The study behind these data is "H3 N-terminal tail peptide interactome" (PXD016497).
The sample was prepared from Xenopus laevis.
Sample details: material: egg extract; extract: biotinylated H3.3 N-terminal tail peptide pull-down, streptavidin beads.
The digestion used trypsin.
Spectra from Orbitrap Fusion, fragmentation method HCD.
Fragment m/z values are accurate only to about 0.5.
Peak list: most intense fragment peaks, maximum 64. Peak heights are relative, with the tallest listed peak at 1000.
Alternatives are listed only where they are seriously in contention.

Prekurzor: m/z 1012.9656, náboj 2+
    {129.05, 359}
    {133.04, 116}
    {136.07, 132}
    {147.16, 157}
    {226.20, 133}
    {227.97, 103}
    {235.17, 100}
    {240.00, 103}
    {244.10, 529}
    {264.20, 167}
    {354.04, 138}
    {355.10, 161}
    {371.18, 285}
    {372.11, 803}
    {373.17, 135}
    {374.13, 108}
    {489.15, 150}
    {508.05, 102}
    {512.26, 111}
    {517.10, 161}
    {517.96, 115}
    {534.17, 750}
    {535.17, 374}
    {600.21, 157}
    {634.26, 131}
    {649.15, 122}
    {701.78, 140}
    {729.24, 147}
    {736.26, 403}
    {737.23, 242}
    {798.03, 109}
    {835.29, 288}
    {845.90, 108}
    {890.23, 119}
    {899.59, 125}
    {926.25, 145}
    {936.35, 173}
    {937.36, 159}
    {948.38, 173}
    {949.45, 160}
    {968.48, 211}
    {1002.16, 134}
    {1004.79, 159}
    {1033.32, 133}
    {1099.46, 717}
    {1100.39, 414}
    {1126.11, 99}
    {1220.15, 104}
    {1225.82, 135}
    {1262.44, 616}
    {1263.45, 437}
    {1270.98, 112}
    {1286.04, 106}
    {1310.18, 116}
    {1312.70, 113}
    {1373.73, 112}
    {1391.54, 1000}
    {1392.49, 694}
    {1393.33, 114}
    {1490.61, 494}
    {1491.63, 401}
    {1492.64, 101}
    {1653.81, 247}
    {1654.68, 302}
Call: DQQYVEYYTVSDYPVR
Confidence: 99%
PTMs: none
Precursor mass error: +0.2 ppm
Share of listed intensity explained: 63%
Cleavages seen: 12 of 15
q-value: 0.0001
Matched peaks: 136.07 [imm(Y)]; 226.20 [b2-H2O]; 244.10 [b2]; 354.04 [b3-H2O or y3-NH3]; 355.10 [b3-NH3]; 371.18 [y3]; 372.11 [b3]; 373.17 [b3 13C]; 517.10 [b4-H2O]; 534.17 [y4]; 634.26 [b5]; 649.15 [y5]; 736.26 [y6]; 737.23 [y6 13C]; 835.29 [y7]; 926.25 [b7]; 936.35 [y8]; 1099.46 [y9]; 1100.39 [y9 13C]; 1262.44 [y10]; 1263.45 [y10 13C]; 1391.54 [y11]; 1392.49 [y11 13C]; 1490.61 [y12]; 1653.81 [y13]; 1654.68 [b13]